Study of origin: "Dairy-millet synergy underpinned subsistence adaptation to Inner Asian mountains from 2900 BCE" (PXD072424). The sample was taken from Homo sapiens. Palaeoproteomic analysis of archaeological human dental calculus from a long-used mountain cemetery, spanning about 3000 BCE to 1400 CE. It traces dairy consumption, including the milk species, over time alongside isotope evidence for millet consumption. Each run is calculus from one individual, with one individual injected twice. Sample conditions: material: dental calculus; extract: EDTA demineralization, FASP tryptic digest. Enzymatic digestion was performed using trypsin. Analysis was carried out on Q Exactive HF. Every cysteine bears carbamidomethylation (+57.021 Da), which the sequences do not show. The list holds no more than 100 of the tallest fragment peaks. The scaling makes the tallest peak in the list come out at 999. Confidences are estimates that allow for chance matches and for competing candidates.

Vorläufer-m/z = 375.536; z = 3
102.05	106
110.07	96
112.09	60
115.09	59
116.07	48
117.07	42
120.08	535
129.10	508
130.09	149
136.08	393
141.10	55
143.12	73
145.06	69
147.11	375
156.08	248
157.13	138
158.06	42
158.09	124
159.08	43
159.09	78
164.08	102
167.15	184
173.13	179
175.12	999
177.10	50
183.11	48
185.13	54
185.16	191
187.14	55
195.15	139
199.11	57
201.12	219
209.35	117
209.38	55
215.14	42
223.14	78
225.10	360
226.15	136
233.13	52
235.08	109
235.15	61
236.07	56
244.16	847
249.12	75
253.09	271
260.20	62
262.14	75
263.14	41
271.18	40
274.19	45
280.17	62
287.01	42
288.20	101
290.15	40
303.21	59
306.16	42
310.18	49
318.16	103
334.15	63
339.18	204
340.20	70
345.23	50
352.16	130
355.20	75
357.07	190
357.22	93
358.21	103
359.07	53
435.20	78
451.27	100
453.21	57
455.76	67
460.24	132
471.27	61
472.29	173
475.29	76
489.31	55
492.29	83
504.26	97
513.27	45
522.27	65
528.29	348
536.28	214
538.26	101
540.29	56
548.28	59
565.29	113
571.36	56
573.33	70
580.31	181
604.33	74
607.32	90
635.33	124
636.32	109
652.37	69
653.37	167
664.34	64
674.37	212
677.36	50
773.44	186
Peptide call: VN(+0.98)HVTLSQ(+0.98)PK
Confidence: 98%
Backbone bonds with an ion: 8 of 9 | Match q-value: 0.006 | From protein: Beta-2-microglobulin (B2M, P61769) | Location: 102-111 | Organism: Homo sapiens | Observed mass: 1123.586 Da | Order not fixed by the main ion series: S7-Q8
What each peak is: 244.16 y2, 129.10 y1-H2O, 147.11 y1, 674.37 y6, 773.44 y7, 130.09 y1-NH3, 226.15 y2-H2O, 460.24 y4, 352.16 b3, 504.26 y9-H2O++, 110.07 imm H, 355.20 y3-H2O, 573.33 y5, 455.76 y8++, 334.15 b3-H2O, 513.27 y9++